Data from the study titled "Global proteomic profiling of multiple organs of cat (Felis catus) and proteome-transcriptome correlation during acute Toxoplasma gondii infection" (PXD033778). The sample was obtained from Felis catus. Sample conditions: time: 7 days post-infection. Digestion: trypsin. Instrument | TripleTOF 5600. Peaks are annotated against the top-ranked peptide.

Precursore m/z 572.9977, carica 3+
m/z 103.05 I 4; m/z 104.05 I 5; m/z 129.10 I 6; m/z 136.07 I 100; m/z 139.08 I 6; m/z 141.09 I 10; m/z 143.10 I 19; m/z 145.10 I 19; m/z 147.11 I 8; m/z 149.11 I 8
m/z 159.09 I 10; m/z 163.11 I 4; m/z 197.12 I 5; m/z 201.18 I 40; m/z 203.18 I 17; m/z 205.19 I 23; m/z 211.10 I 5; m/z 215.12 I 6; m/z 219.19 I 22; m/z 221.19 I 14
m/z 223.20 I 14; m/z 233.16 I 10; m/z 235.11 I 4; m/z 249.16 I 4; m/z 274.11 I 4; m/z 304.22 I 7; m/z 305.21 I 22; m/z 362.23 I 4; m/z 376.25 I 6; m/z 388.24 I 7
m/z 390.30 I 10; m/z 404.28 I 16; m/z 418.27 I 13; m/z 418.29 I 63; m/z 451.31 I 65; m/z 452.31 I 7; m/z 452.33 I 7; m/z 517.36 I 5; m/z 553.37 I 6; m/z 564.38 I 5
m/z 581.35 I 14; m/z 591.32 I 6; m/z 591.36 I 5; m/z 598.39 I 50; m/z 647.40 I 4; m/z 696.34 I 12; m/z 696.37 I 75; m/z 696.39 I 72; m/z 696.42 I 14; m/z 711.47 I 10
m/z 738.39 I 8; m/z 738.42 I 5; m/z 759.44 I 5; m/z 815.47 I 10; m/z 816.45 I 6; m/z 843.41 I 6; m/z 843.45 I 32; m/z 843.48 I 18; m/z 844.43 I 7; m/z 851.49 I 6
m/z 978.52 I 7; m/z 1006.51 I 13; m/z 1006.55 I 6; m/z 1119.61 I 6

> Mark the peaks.
| m/z | ion |
|---|---|
| 136.07 | immonium Y |
| 696.39 | b(3)+ |
| 451.31 | y(1)+ |
| 418.29 | b(1)+ |
| 598.39 | y(2)+ |
| 843.45 | b(4)+ |
| 305.21 | intact tag |
| 581.35 | b(2)+ |
| 1006.51 | b(5)+ |
| 711.47 | y(3)+ |
| 390.30 | a(1)+ |
| 978.52 | a(5)+ |
| 553.37 | a(2)+ |
| 1119.61 | b(6)+ |

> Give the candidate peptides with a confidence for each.
[+304.2054]-LYDFYLFK[+304.2054], very strong, 99%

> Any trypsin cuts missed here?
None present.

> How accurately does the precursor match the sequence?
Since the calculated m/z is 572.9989, the error works out to -2.1 ppm.

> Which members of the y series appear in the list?
y1, y2 and y3.